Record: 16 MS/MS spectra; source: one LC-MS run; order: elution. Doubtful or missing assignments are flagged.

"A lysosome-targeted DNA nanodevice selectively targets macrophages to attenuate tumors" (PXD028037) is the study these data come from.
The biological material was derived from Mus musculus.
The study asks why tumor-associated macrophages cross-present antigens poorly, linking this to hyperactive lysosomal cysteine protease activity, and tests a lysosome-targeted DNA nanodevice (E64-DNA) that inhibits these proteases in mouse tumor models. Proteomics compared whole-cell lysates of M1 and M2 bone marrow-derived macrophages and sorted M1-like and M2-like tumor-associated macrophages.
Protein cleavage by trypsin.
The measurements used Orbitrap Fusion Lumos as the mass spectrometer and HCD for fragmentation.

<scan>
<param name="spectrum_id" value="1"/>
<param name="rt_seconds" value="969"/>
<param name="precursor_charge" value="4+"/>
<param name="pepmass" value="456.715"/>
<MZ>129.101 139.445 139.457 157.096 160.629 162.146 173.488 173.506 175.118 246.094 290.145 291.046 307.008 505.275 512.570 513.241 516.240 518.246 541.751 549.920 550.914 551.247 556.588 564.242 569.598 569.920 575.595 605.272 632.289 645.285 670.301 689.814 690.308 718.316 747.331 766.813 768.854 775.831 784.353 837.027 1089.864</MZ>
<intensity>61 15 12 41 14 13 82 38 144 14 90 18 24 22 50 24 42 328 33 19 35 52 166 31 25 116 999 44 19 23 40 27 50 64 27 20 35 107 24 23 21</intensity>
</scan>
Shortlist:
  VGN[Deamidated]GREQGSHREPEDR (prob. 0.90)
Monoisotopic mass: 1822.8307 Da
Fragment ions: 575.595 = y15+++, 518.246 = y13+++, 556.588 = y14+++, 175.118 = y1+, 290.145 = y2+, 129.101 = a2+, 516.240 = y4+, 157.096 = b2+, 670.301 = y11++, 541.751 = y9++, 784.353 = y6-NH3+, 513.241 = y8++, 645.285 = y5+

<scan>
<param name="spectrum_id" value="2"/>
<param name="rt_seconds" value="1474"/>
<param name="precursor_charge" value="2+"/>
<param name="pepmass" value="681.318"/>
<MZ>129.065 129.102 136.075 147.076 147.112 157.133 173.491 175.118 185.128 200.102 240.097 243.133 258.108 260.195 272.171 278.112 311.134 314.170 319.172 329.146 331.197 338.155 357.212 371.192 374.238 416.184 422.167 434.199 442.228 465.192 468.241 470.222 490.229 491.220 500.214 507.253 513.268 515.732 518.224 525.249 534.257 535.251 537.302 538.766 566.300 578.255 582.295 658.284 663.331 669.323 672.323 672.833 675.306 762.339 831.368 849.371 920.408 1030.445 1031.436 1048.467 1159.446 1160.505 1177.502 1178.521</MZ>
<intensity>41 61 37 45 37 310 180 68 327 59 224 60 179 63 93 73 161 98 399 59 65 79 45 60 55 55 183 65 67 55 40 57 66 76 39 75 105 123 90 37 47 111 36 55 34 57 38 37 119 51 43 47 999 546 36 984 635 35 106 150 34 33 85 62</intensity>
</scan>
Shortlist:
  ALEQASSPSGN[Deamidated]GSR (prob. 0.99)
Monoisotopic mass: 1360.6219 Da | Protein match: Three-prime repair exonuclease 1 (Trex1, Q91XB0)
Fragment ions: 675.306 = y7+, 849.371 = y9+, 920.408 = y10+, 762.339 = y8+, 319.172 = y3+, 185.128 = b2+, 157.133 = a2+, 240.097 = int(EQ-H2O), 258.108 = int(EQ), 1048.467 = y11+, 515.732 = y11-H2O++, 1031.436 = y11-NH3+, 513.268 = b5+, 314.170 = b3+, 1177.502 = y12+, 338.155 = y7++, 491.220 = y5+, 175.118 = y1+, 442.228 = b4+, 434.199 = y4+, 243.133 = int(LE), 371.192 = int(LEQ), 329.146 = y7-H2O++, 200.102 = int(QA), 578.255 = y6+, 416.184 = y4-H2O+, 669.323 = b7-H2O+, 672.323 = precursor-H2O++, 582.295 = b6-H2O+, 658.284 = y7-NH3+, 831.368 = y9-H2O+, 1030.445 = y11-H2O+

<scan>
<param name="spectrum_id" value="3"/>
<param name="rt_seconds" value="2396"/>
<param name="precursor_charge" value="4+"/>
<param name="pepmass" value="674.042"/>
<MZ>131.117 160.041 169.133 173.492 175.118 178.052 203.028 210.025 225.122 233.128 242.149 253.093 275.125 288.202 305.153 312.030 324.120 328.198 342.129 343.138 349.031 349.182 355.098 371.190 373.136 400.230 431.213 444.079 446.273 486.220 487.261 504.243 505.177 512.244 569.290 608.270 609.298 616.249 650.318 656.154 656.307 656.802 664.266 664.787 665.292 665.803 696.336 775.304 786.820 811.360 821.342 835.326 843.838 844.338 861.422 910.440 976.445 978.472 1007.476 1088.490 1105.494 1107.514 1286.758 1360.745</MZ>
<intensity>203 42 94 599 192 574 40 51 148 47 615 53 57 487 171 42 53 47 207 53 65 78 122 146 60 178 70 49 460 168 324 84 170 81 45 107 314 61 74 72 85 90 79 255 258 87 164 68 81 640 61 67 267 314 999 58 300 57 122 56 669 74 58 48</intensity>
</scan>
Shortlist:
  HHDDPEKEQDNPEDPVN[Deamidated]SPYSSR (prob. 0.99)
Monoisotopic mass: 2692.1273 Da | Protein match: Glucose-6-phosphate exchanger SLC37A2 (Slc37a2, Q9WU81)
Fragment ions: 1105.494 = y10-NH3+, 811.360 = y7+, 844.338 = b14++ 13C, 609.298 = y5+, 843.838 = b14++, 342.129 = int(DPE), 175.118 = y1+, 305.153 = y5++, 505.177 = b4+, 696.336 = y6+, 1007.476 = y9+, 665.803 = y12-H2O++, 504.243 = y9++, 512.244 = y4+, 664.266 = b11-H2O++, 349.182 = y3+, 835.326 = b14-NH3++, 616.249 = b10++, 373.136 = int(EQD), 275.125 = b2+, 253.093 = b4++, 324.120 = int(DPE-H2O)

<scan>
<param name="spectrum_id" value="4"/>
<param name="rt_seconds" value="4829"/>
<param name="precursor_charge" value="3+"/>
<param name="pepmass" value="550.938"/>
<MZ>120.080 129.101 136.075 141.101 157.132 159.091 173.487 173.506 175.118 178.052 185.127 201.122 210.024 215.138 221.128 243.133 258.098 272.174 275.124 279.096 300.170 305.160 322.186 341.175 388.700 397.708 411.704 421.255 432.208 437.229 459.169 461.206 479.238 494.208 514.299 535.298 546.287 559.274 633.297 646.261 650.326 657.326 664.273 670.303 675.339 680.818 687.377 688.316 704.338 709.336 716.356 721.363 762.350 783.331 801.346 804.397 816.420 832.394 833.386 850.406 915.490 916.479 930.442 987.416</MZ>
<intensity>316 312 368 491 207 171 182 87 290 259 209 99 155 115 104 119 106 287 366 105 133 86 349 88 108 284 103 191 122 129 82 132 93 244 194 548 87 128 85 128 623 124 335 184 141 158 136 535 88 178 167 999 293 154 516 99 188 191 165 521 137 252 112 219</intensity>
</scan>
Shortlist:
  TKEEAELEAN[Deamidated]NVFR (prob. 0.95)
Monoisotopic mass: 1649.7897 Da | Protein match: UMP-CMP kinase 2, mitochondrial (Cmpk2, Q3U5Q7)
Fragment ions: 721.363 = y6+, 650.326 = y5+, 535.298 = y4+, 688.316 = b6+, 850.406 = y7+, 322.186 = y2+, 120.080 = F immonium, 175.118 = y1+, 832.394 = y7-H2O+, 421.255 = y3+, 670.303 = b6-H2O+, 833.386 = y7-NH3+, 559.274 = b5+, 930.442 = b8+, 704.338 = y6-NH3+, 305.160 = y2-NH3+, 633.297 = y5-NH3+, 459.169 = int(EEAE)

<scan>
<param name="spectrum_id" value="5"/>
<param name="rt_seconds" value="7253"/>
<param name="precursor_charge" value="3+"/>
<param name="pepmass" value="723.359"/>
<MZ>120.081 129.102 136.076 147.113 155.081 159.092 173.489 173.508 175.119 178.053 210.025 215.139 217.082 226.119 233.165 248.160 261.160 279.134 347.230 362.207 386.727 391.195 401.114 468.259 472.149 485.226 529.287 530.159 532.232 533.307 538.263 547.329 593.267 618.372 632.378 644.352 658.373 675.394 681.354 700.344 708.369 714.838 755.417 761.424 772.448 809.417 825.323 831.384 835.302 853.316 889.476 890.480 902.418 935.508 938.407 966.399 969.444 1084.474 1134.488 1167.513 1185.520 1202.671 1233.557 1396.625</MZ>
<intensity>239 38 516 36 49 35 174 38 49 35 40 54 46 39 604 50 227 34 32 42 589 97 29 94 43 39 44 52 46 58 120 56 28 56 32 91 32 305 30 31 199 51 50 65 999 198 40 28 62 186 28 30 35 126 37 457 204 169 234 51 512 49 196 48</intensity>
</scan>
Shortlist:
  C[Carbamidomethyl]Q[Ammonia-loss]EEVSHIPAVYPGAFRPK (prob. 0.70)
  something unlisted (prob. 0.30)
Fragment ions: 772.448 = y7+, 386.727 = y7++, 136.076 = Y immonium, 966.399 = b8+, 675.394 = y6+, 120.081 = F immonium, 1134.488 = b10+, 1233.557 = b11+, 853.316 = b7+, 935.508 = y8+, 468.259 = y8++, 761.424 = y14-H2O++, 835.302 = b7-H2O+, 618.372 = y5+, 530.159 = b4+, 755.417 = y7-NH3+, 155.081 = int(PG), 1202.671 = y11+, 1396.625 = b12+, 532.232 = b9++, 529.287 = int(PGAFR), 825.323 = a7+, 226.119 = int(PGA), 129.102 = y1-H2O+, 938.407 = a8+, 147.113 = y1+, 658.373 = y12++, 401.114 = b3+

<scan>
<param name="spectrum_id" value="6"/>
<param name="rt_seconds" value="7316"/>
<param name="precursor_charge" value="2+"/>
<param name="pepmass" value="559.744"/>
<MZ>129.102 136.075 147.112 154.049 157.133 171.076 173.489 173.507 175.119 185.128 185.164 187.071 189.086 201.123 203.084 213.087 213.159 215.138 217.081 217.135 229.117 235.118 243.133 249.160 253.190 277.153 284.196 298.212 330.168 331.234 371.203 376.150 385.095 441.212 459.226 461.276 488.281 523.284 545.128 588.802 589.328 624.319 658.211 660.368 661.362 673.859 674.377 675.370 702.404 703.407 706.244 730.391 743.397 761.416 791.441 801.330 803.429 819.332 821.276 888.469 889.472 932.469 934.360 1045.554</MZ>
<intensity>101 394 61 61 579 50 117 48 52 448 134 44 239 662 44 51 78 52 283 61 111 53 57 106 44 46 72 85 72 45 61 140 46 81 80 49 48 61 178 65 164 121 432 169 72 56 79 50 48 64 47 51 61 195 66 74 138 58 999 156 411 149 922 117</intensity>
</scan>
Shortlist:
  ALLYLC[Carbamidomethyl]GGDD and a sodium ion in place of a proton (+21.982 Da), position not fixed by the fragments (prob. 0.90)
Protein match: Annexin A2 (Anxa2, P07356)
Fragment ions: 821.276 = y7+, 934.360 = y8+, 157.133 = a2+, 185.128 = b2+, 658.211 = y6+, 136.075 = Y immonium, 545.128 = y5+, 249.160 = int(LY-CO), 298.212 = b3+, 461.276 = b4+, 277.153 = int(LY), 385.095 = y4+

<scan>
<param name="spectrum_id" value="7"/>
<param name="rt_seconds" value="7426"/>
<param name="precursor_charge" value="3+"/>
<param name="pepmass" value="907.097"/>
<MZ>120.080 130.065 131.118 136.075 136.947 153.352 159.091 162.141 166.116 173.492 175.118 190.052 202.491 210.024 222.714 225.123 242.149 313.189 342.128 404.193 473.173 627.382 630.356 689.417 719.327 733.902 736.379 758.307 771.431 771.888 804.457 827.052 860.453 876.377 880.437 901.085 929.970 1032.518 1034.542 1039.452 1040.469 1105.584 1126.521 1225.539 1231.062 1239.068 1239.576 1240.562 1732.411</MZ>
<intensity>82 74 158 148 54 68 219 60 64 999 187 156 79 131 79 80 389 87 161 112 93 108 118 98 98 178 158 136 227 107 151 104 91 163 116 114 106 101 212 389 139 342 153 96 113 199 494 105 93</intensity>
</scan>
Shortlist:
  AEREDAGFYWC[Carbamidomethyl]EVATEDSSVLKR at M+1 (prob. 0.90)
Monoisotopic mass: 2717.2391 Da | Protein match: High affinity immunoglobulin gamma Fc receptor I (Fcgr1, P26151)
Fragment ions: 1039.452 = b9+, 1105.584 = y10+, 159.091 = W immonium, 1034.542 = y9+, 175.118 = y1+, 876.377 = b8+, 804.457 = y7+, 136.075 = Y immonium, 901.085 = precursor-NH3+++, 689.417 = y6+, 1225.539 = b10+, 120.080 = F immonium

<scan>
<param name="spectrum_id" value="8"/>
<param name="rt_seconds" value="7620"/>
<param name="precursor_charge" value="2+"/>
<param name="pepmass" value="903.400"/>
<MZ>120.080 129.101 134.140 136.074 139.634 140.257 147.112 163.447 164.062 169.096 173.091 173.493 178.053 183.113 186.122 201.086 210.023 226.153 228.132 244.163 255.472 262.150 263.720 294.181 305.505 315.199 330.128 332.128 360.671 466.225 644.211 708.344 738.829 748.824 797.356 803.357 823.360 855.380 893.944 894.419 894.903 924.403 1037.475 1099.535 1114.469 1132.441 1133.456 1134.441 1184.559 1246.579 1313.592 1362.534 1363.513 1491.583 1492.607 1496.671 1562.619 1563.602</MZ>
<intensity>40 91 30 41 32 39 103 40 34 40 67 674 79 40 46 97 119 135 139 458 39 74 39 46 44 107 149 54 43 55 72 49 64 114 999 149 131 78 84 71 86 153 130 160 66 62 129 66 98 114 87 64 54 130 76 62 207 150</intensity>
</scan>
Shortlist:
  AEEYEFLTPMEEAPK + a sodium ion in place of a proton (+21.982 Da) (site open) (prob. 0.90)
Protein match: Rho GDP-dissociation inhibitor 1 (Arhgdia, Q99PT1)
Fragment ions: 244.163 = y2+, 1562.619 = b13+, 924.403 = y8+, 330.128 = b3+, 803.357 = y13++, 226.153 = y2-H2O+, 823.360 = y7+, 1037.475 = y9+, 1491.583 = b12+, 315.199 = y3+, 147.112 = y1+, 1184.559 = y10+, 201.086 = b2+, 129.101 = y1-H2O+, 1313.592 = y11+, 173.091 = a2+, 738.829 = y12++, 466.225 = y4+, 136.074 = Y immonium, 120.080 = F immonium

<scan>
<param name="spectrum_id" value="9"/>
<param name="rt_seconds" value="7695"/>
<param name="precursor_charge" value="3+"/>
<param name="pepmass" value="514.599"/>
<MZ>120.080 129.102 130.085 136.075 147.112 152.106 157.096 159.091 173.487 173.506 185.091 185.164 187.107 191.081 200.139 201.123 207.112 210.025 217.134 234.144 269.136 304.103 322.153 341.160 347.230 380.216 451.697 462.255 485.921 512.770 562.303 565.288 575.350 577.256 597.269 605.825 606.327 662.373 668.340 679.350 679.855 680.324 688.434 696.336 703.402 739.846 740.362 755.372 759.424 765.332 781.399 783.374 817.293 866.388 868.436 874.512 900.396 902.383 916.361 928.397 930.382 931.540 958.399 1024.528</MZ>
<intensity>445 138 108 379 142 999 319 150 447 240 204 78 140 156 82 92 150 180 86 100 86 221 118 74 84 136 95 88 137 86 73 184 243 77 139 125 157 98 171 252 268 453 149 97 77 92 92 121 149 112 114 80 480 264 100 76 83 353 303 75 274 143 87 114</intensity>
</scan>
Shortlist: not identified

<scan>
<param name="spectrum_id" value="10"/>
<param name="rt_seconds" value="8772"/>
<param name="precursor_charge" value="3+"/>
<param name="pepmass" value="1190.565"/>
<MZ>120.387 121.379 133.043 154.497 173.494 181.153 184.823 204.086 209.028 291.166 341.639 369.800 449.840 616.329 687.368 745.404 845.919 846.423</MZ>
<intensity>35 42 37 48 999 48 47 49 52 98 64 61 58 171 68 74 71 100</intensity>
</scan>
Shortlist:
  ILSLAC[Carbamidomethyl]SPN[Deamidated]GASFVC[Carbamidomethyl]SAAAPSLTSQTDSSAPDIGSK at M+1 (prob. 0.60)
  something unlisted (prob. 0.40)
Fragment ions: 616.329 = y6+, 846.423 = y17++ 13C, 291.166 = y3+, 845.919 = y17++, 687.368 = y7+, 133.043 = C(cam) immonium

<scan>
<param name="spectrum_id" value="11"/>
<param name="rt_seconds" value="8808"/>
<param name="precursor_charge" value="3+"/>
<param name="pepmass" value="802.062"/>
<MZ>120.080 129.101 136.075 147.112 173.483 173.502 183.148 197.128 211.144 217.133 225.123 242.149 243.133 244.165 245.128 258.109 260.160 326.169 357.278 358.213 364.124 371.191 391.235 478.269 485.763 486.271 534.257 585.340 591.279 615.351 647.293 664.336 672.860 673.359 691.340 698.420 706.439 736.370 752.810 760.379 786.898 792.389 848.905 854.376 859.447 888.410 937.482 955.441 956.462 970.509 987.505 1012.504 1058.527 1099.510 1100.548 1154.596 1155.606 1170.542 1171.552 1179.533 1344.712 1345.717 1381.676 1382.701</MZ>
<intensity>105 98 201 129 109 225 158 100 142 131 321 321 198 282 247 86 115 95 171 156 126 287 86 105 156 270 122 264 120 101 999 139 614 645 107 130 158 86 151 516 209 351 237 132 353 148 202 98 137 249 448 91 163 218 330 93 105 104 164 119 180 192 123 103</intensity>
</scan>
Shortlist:
  AAEQMSTLPIDAPSPLENLEQK + a sodium ion in place of a proton (+21.982 Da) (site open) (prob. 0.40)
  something unlisted (prob. 0.60)
Fragment ions: 760.379 = y6+, 970.509 = y8+, 786.898 = y14++, 937.482 = y17++, 1058.527 = y19-NH3++, 485.763 = y8++, 147.112 = y1+, 1179.533 = b11+, 1155.606 = y10+ 13C, 129.101 = y1-H2O+, 1154.596 = y10+

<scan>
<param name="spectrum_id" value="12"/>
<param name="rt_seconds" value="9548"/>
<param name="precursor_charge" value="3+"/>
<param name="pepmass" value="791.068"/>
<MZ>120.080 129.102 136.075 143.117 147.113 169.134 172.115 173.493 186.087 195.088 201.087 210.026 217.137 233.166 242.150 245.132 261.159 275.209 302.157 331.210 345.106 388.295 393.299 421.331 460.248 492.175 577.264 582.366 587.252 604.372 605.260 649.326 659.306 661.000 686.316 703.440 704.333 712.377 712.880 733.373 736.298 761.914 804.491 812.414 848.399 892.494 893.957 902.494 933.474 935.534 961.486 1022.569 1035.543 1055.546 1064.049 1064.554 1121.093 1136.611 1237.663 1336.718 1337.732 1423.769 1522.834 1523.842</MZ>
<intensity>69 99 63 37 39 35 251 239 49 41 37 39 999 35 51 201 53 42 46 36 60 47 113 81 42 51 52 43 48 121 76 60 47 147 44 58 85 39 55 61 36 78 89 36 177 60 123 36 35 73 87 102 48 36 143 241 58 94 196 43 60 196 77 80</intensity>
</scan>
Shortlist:
  MLGGN[Deamidated]DFLVSVTNSMTVSELKK (prob. 0.80)
  something unlisted (prob. 0.20)
Fragment ions: 217.137 = a2+, 1064.554 = y20++ 13C, 245.132 = b2+, 1237.663 = y11+, 1423.769 = y13+, 1064.049 = y20++, 604.372 = y5+, 1022.569 = y9+, 129.102 = y1-H2O+, 1136.611 = y10+, 804.491 = y7+, 1523.842 = y14+ 13C, 761.914 = y14++, 1522.834 = y14+, 935.534 = y8+, 120.080 = F immonium, 1337.732 = y12+ 13C, 345.106 = int(GGN[Deamidated]D), 703.440 = y6+, 712.880 = y13++ 13C, 1035.543 = y19++, 388.295 = y3+, 302.157 = b3+, 1336.718 = y12+, 275.209 = y2+, 147.113 = y1+, 712.377 = y13++, 1055.546 = y20-NH3++, 736.298 = b7+

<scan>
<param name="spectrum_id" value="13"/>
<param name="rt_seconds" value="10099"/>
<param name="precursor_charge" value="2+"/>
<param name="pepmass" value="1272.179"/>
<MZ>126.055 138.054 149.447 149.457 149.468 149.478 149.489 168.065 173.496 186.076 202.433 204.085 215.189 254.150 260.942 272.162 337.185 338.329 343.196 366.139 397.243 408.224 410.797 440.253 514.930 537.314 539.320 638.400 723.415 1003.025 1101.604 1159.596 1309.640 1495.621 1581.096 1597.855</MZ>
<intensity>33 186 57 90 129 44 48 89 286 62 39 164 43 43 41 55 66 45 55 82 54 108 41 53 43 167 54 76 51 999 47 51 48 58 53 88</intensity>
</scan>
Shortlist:
  LSAAPVPPAAAPLLDFSSDSVPPAPR (prob. 0.90)
Monoisotopic mass: 2542.3431 Da | Protein match: Reticulon-4 (Rtn4, Q99P72)
Fragment ions: 1003.025 = y20++, 537.314 = y5+, 408.224 = int(PPAAA), 337.185 = int(PPAA), 272.162 = b3+, 343.196 = b4+, 539.320 = b6+, 440.253 = b5+, 1159.596 = y11+, 723.415 = y7+, 254.150 = b3-H2O+

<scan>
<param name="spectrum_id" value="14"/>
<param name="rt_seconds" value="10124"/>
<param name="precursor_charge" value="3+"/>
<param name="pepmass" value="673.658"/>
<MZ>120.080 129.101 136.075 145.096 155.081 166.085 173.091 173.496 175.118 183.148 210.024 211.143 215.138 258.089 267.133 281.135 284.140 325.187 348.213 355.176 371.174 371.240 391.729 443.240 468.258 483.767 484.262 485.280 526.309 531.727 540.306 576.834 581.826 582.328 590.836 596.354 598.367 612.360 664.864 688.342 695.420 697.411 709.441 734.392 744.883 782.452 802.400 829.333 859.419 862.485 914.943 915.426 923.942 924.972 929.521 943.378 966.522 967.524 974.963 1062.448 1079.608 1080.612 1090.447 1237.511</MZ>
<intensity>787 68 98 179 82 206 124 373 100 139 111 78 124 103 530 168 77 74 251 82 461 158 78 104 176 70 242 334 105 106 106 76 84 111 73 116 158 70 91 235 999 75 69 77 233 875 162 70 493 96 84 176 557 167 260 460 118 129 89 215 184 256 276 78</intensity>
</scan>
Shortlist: unknown

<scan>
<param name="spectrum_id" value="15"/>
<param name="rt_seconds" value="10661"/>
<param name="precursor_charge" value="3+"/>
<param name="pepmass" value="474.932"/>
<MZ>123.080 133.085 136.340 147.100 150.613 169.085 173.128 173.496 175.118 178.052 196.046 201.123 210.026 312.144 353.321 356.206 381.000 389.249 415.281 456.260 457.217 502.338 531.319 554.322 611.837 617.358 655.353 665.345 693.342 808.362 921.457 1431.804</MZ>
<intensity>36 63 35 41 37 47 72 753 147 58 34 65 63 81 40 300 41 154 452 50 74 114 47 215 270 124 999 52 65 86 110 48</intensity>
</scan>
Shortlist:
  LSDEILIDILTR with a sodium ion in place of a proton (+21.982 Da) (unlocalised) (prob. 0.90)
Protein match: Hexokinase-1 (Hk1, P17710)
Fragment ions: 655.353 = y11++, 611.837 = y10++, 554.322 = y9++, 389.249 = y3+, 175.118 = y1+, 617.358 = y5+, 502.338 = y4+, 921.457 = b8+, 173.128 = a2+, 201.123 = b2+, 693.342 = b6+, 665.345 = a6+

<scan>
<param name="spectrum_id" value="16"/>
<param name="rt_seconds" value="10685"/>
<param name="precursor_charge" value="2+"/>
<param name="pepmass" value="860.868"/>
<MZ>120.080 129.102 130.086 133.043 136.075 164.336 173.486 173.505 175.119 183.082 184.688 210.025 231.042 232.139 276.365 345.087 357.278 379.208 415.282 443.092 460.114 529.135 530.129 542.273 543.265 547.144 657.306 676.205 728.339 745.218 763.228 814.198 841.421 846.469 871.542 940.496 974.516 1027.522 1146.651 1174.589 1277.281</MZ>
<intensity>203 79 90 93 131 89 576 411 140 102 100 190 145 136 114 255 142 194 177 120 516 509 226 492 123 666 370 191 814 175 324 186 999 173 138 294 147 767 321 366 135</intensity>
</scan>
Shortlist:
  C[Pyro-carbamidomethyl]SNDSFSVIADYFGR (prob. 0.75)
  something unlisted (prob. 0.25)
Fragment ions: 841.421 = y7+, 728.339 = y6+, 1027.522 = y9+, 547.144 = b5+, 460.114 = b4+, 529.135 = b5-H2O+, 542.273 = y4+, 657.306 = y5+, 1174.589 = y10+, 763.228 = b7-H2O+, 940.496 = y8+, 345.087 = b3+, 120.080 = F immonium, 379.208 = y3+, 676.205 = b6-H2O+, 231.042 = b2+, 175.119 = y1+, 232.139 = y2+, 136.075 = Y immonium, 443.092 = b4-NH3+